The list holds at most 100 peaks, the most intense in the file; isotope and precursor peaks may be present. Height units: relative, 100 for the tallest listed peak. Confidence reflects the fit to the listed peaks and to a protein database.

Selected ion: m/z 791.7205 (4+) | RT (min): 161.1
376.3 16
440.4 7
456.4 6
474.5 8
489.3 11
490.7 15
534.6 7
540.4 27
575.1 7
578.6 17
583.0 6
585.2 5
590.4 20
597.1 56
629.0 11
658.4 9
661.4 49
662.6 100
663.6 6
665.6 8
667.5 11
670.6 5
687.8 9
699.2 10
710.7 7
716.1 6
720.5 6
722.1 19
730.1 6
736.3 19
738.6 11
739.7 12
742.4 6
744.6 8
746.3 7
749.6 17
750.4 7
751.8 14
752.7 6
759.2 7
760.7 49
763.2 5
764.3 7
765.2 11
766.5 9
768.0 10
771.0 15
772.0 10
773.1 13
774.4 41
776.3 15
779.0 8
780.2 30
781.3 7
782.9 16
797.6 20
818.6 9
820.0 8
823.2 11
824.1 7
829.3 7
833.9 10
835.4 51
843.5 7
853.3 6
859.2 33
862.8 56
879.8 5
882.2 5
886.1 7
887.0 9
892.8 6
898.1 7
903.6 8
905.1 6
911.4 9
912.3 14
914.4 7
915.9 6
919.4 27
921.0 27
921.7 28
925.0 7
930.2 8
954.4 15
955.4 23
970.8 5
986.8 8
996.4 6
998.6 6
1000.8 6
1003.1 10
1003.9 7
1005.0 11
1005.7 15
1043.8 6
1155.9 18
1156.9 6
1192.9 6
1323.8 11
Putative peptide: (+229.16)-K(+229.16)YETVIMPVFGIATPFHIATIK(+229.16)
How sure: 0.99
Other possibilities: none found
Calculated mass: 3162.8488 Da
Explained intensity: 48%
Protein: FACT complex subunit SPT16 (SUPT16H, Q9Y5B9)
Order not shown by the fragments: K1-E3, P8-V9, P15-F16
Explained peaks: 376.3 (y1), 440.4 (b3^2), 456.4 (y6^2), 489.3 (y2), 490.7 (b4^2), 540.4 (b5^2), 590.4 (y3), 597.1 (b6^2), 629.0 (y9^2), 661.4 (y4), 662.6 (b7^2), 749.6 (y12^2), 760.7 (b9^2), 774.4 (y5), 823.2 (y13^2), 835.4 (b18^3), 859.2 (b19^3), 862.8 (b11^2), 911.4 (y6), 919.4 (b12^2), 921.0 (y15^2), 986.8 (y16^2), 1005.0 (b14^2), 1323.8 (b7)

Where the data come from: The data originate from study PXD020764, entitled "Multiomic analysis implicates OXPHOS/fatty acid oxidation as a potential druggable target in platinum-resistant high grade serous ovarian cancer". The analysed material came from Homo sapiens. Sample details: material: cells; health: high grade serous ovarian cancer; extract: acetyl-lysine peptide enrichment (acetylome); multiplexed conditions: cell line pairs (platinum-sensitive and resistant), carboplatin 8 h, 24 h or vehicle, plus bridge channel. The proteins were cleaved with trypsin. MS2 spectra: CID, acquired on Orbitrap Fusion. Fragment m/z values are accurate only to about 0.5.